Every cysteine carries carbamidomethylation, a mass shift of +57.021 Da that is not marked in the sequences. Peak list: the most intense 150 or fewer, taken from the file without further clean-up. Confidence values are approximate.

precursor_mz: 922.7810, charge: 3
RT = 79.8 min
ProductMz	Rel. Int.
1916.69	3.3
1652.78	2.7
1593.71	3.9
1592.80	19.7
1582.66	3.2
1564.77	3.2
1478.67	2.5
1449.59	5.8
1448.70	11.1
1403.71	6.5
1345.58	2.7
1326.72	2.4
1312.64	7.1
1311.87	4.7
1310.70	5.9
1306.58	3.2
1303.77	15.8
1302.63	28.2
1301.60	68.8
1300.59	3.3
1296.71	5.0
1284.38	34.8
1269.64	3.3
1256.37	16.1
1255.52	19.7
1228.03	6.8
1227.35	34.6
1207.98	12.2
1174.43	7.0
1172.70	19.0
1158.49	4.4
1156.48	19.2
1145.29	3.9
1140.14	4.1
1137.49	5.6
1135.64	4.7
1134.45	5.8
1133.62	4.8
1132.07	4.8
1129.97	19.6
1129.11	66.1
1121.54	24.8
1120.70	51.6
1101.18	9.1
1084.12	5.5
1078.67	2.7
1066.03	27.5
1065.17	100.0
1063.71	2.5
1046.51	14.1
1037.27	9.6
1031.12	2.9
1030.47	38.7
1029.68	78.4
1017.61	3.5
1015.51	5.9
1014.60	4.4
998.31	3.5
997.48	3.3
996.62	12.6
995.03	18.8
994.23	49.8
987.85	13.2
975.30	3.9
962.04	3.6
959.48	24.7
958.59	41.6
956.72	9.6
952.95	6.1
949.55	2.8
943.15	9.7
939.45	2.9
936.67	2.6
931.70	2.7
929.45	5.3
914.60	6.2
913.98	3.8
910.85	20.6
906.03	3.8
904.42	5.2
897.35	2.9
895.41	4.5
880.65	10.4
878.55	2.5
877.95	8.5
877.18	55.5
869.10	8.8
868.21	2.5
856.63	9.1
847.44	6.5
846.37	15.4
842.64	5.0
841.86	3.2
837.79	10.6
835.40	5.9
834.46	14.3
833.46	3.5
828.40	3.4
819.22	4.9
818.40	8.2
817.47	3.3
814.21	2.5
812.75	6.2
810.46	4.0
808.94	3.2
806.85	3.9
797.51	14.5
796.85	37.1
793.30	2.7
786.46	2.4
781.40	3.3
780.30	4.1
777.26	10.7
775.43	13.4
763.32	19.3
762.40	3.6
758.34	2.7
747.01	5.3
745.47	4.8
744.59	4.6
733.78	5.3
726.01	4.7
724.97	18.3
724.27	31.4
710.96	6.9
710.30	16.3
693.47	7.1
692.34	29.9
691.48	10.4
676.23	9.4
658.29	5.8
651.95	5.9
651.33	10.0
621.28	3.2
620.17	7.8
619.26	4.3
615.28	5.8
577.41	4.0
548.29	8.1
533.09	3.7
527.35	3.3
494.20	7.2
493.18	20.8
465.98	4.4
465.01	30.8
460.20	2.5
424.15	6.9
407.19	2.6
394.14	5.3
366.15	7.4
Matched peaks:
548.29	y5
676.23	y6 +Q
775.43	y7 +V
846.37	y8 +A
1046.51	y10 +SL
1133.62	y11 +S
1301.60	y13 +PA
651.33	y13^2
1592.80	y16 +PGH
796.85	y16^2
877.18	y17^2 +C
958.59	y18^2 +Y
994.23	y19^2 +A
1029.68	y20^2 +A
1065.17	y21^2 +A
1129.11	y22^2 +Q
1227.35	y24^2 +PV
818.40	y24^3
1255.52	y25^2 +G
1284.38	y26^2 +G
856.63	y26^3
780.30	b9
1014.60	b11 +AY
1174.43	b12 +C
817.47	b17^2
904.42	b19^2 +SS
996.62	b21^2 +LA
1296.71	b27^2
658.29	y6-18
828.40	y8-18
394.14	b5-17
493.18	b6-17
691.48	b8-18
692.34	b8-17
762.40	b9-18
763.32	b9-17
834.46	b10-17
1156.48	b12-18
724.27	b15-18^2
1037.27	b22-18^2
1101.18	b23-18^2
494.20	b6-17 13C
693.47	b8-17 13C
835.40	b10-17 13C
847.44	y8 13C
1302.63	y13 13C
1593.71	y16 13C
Sequences that fit:
1. QAGGPVQAAAYCPGHPASSLAVQAAACR: 0.99
Mods: only the fixed ones | Monoisotopic mass: 2765.3126 Da | Precursor mass error: +3.1 ppm | Intensity explained: 55% | Precursor neutral mass: 2765.321 Da

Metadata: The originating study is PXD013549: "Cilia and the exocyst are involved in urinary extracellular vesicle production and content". Organism(s): Canis lupus familiaris. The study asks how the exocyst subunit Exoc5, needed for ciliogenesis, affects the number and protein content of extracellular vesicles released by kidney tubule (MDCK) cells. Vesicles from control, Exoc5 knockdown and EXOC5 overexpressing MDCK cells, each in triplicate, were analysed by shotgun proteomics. EVs from conditioned medium isolated by differential ultracentrifugation (143,000 x g); reduced, alkylated, trypsin-digested with deoxycholate, Strata-X cleanup; nano-LC C18 5–50% acetonitrile gradient on Orbitrap Elite. Conditions of this sample: strain: MDCK; material: extracellular vesicles from conditioned medium; medium: MEM with 5% exosome-depleted FBS; extract: ultracentrifugation pellet, tryptic digest. Cleavage enzyme: trypsin. Instrument = LTQ Orbitrap Elite. Fragment masses are of low resolution, good to about 0.5 m/z.